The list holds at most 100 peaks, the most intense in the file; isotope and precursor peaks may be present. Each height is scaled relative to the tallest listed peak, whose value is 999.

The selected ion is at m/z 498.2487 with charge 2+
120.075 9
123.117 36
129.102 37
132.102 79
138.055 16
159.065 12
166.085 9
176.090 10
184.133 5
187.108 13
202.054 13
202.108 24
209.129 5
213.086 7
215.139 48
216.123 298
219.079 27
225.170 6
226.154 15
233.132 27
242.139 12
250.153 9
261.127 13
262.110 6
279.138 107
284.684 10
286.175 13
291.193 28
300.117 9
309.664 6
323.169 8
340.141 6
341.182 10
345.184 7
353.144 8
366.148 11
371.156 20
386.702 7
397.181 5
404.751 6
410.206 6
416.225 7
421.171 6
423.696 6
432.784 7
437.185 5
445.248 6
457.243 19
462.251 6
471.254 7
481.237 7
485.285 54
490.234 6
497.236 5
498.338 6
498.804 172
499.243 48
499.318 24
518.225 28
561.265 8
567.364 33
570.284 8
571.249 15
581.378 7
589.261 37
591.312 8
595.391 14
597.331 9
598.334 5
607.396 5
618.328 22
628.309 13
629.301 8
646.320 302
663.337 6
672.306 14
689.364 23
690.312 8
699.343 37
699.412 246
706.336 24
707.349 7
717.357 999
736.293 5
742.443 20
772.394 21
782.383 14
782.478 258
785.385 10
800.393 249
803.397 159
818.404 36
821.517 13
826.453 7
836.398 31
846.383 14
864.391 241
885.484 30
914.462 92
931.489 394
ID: KPDSAFAM[Oxidation]L
Posterior probability: 0.99
Formula: C44H70N10O14S
Explained intensity: 53%
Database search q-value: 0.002
Species: Homo sapiens
Order not shown by the fragments: K1-P2, S4-F6
Peak annotations:
* 717.36 = b7
* 646.32 = b6
* 800.39 = b8-CH4SO
* 864.39 = b8
* 803.40 = y8-CH4SO
* 279.14 = y2
* 132.10 = y1
* 215.14 = y2-CH4SO
* 589.26 = internal PDSAFA
* 699.34 = b7-H2O
* 836.40 = a8
* 518.23 = internal PDSAF
* 219.08 = internal AM[Oxidation]
* 706.34 = y7-CH4SO
* 689.36 = a7
* 618.33 = a6
* 371.16 = internal PDSA
* 226.15 = b2
* 846.38 = b8-H2O
* 628.31 = b6-H2O
* 286.18 = y3-CH4SO
* 261.13 = y2-H2O
* 366.15 = internal FAM[Oxidation]
* 341.18 = b3
* 300.12 = internal PDS
* 591.31 = y6-CH4SO
* 323.17 = b3-H2O
* 213.09 = internal PD
* 481.24 = b5-H2O
* 423.70 = b8-H2O 2+
* 410.21 = b4-H2O
* 421.17 = internal DSAF
* 437.19 = internal AFAM[Oxidation]
* 209.13 = b2-NH3

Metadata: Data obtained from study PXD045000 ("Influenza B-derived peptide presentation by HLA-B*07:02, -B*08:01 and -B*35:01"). The sample derives from Homo sapiens. The sample: strain: C1R.B*07:02; material: B-lymphoblastoid cells; genotype: transfected with HLA-B*07:02; treatment: uninfected; extract: HLA class I peptides immunopurified with W6/32 antibody; fraction: pool 4. No protease digestion was performed before the peptides were measured. Recorded on Q Exactive.